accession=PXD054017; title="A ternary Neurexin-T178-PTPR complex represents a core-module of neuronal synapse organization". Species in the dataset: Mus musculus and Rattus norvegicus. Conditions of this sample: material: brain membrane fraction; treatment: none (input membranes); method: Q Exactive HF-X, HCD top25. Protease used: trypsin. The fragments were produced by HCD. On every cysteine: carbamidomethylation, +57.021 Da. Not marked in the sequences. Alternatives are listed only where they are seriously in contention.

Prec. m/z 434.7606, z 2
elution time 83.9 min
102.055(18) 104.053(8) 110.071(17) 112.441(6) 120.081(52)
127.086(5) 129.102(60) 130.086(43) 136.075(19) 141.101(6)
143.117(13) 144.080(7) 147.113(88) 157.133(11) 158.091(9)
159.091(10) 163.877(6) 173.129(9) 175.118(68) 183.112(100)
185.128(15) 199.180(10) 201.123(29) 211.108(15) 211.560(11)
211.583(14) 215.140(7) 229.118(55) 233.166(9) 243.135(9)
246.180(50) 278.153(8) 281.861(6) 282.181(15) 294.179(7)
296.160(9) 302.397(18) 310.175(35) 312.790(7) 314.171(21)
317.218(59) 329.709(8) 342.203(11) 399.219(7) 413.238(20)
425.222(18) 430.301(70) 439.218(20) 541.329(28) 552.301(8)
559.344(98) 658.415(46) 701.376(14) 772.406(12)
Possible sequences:
1) (-17.03)-QVVELAVK (confidence 99%)
Theoretical neutral mass: 867.5066 Da
Precursor mass error: +0.1 ppm
Matched intensity: 72%
Cleavages seen: 6 of 7
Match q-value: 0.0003
Observed mass: 867.507 Da
Residues whose order the peaks leave open: Q1-V2
Ion assignments:
147.113 y(1) +K
246.180 y(2) +V
317.218 y(3) +A
430.301 y(4) +L
559.344 y(5) +E
658.415 y(6) +V
329.709 y(6)^2
211.108 b(2) +(-17.03)-QV
310.175 b(3) +V
439.218 b(4) +E
552.301 b(5) +L
129.102 y(1)-H2O
130.086 y(1)-NH3
541.329 y(5)-H2O
183.112 a(2)
282.181 a(3)
157.133 int LA-CO
185.128 int LA
201.123 int VE-CO
215.140 int EL-CO
229.118 int VE
243.135 int EL
296.160 int ELA-H2O
314.171 int ELA
342.203 int VEL
413.238 int VELA
102.055 immonium E